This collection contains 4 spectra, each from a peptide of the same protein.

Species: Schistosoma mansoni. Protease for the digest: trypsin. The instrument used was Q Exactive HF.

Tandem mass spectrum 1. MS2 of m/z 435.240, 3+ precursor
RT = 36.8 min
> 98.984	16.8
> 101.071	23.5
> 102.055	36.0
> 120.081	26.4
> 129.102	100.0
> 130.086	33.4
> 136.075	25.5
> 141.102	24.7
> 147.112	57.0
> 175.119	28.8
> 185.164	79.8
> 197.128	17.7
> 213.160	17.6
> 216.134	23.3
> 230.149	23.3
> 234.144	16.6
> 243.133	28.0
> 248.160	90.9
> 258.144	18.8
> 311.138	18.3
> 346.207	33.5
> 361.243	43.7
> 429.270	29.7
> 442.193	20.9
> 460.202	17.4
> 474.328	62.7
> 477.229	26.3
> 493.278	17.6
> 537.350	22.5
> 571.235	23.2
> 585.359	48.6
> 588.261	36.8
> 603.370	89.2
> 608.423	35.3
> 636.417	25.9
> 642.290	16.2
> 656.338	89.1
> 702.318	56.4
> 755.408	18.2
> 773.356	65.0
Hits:
1. SKDEQIELLTK (prob. 99%)
Peak labels:
- y1+, 147.112
- y2+, 248.160
- y3+, 361.243
- y4+, 474.328
- y5+, 603.370
- b2+, 216.134
- b4+, 460.202
- b5+, 588.261
- y1-H2O+, 129.102
- y1-NH3+, 130.086
- y2-H2O+, 230.149
- y5-H2O+, 585.359
- b4-H2O+, 442.193
- b5-NH3+, 571.235
- imm Q, 101.071
- imm E, 102.055
Probably mixed in: IVYFAQK [z=2] - b2+ 213.160, y3+ 346.207, y4+ 493.278, y5+ 656.338, y6+ 755.408

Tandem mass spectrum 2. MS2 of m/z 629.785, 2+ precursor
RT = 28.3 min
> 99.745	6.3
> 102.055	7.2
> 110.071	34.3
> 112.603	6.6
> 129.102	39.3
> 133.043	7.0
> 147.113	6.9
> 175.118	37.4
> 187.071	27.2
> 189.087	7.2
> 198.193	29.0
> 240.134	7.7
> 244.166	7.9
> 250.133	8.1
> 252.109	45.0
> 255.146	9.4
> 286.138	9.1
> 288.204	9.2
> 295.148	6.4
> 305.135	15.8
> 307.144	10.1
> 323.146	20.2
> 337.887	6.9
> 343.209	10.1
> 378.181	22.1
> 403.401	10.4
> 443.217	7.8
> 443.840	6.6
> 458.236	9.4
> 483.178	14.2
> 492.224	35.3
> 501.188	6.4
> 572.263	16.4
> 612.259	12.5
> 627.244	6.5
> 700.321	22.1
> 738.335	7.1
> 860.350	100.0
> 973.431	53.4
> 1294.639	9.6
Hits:
1. EGVLC[Carbamidomethyl]QEHMR (prob. 99%)
Peak labels:
- y1+, 175.118
- y3+, 443.217
- y4+, 572.263
- y5+, 700.321
- y6+, 860.350
- y7+, 973.431
- b2+, 187.071
- b3+, 286.138
- a1+, 102.055
- imm H, 110.071
- imm C(cam), 133.043

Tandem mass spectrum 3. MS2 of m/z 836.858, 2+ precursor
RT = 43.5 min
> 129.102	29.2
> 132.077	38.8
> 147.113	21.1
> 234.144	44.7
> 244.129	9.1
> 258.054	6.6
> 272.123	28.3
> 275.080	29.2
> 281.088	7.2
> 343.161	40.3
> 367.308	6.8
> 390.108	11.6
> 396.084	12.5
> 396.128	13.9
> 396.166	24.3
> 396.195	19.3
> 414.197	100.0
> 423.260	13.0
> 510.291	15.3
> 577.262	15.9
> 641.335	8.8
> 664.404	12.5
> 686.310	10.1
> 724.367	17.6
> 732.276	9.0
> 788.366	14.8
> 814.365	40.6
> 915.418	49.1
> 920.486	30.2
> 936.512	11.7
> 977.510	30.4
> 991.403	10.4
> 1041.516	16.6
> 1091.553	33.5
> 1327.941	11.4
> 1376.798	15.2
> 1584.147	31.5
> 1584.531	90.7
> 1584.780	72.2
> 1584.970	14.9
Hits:
1. NC[Carbamidomethyl]DQNGPVM[Oxidation]MYISK (prob. 90%)
2. NC[Carbamidomethyl]DQNGPVMM[Oxidation]YISK (prob. 10%)
Peak labels, taking the likeliest candidate:
- y1+, 147.113
- y2+, 234.144
- y4+, 510.291
- y5+, 641.335
- y6+, 788.366
- y9+, 1041.516
- b2+, 275.080
- b3+, 390.108
- y1-H2O+, 129.102
- y6-CH4SO+, 724.367
- y8-CH4SO+, 920.486
- y9-CH4SO+, 977.510
- y10-CH4SO+, 1091.553
- b2-NH3+, 258.054

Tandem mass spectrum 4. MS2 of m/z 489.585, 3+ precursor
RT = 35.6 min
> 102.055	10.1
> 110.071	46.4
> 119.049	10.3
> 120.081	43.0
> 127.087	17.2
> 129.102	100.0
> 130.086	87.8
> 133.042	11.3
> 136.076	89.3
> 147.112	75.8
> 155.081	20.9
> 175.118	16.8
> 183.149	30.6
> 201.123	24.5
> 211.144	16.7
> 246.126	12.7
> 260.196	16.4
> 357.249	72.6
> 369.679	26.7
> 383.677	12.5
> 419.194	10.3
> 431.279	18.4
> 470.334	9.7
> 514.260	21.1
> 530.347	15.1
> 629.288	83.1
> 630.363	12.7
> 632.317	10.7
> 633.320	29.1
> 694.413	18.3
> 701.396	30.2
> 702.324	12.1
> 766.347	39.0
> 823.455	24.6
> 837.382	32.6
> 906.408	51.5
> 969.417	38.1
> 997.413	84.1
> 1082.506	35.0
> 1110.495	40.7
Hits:
1. DLREDHAC[Carbamidomethyl]IPLK (prob. 99%)
Peak labels:
- y1+, 147.112
- y2+, 260.196
- y3+, 357.249
- y4+, 470.334
- y5+, 630.363
- y6+, 701.396
- b4+, 514.260
- b5+, 629.288
- b6+, 766.347
- b6++, 383.677
- b7+, 837.382
- b7++, 419.194
- b8+, 997.413
- b9+, 1110.495
- y1-H2O+, 129.102
- y1-NH3+, 130.086
- a2+, 201.123
- a8+, 969.417
- a9+, 1082.506
- internal-IP-CO, 183.149
- internal-IP, 211.144
- imm E, 102.055
- imm H, 110.071
- imm C(cam), 133.042

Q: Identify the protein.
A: Tr-type G domain-containing protein (A0A5K4F8X9).

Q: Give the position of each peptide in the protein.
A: SKDEQIELLTK (300-310), NCDQNGPVMMYISK (379-392), DLREDHACIPLK (552-563), EGVLCQEHMR (681-690).

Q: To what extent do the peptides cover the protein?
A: 6% (47 of 850 residues).